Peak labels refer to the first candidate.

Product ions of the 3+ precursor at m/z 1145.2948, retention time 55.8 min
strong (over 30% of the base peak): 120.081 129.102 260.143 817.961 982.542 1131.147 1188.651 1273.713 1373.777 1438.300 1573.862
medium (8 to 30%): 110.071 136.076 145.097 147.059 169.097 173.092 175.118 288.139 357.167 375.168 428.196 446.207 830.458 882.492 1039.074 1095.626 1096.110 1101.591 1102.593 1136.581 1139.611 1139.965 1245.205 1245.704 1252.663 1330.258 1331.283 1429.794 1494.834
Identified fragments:
  175.118 y1 +R
  817.961 y14^2
  882.492 y15^2 +E
  982.542 y17^2 +SI
  1039.074 y18^2 +L
  1095.626 y19^2 +L
  1131.147 y20^2 +A
  1188.651 y21^2 +D
  1245.205 y22^2 +L
  1273.713 y23^2 +G
  1330.258 y24^2 +L
  1373.777 y25^2 +S
  1438.300 y26^2 +E
  1494.834 y27^2 +L
  288.139 b2 +C(+71.04)L
  375.168 b3 +S
  446.207 b4 +A
  1573.862 b29^2
  1429.794 y26-NH3^2
  428.196 b4-H2O
  147.059 a1
  260.143 a2
  1139.611 parent-NH3^3
  145.097 int TA-CO
  169.097 int AP
  173.092 int TA
  1245.704 y22^2 isotope
Best candidate: C(+71.04)LSALESLGLDALLSIEPPTAPWRGKVEQIR, favoured, 75%

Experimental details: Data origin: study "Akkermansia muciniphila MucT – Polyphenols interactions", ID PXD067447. Organism of origin: Akkermansia muciniphila ATCC BAA-835. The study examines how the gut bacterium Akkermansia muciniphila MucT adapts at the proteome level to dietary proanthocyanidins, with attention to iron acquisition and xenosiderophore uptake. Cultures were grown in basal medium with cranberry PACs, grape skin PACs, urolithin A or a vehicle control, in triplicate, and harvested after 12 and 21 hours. Proteins were cut into peptides with trypsin. For these measurements the instrument was Orbitrap Exploris 480 and fragmentation was done by HCD.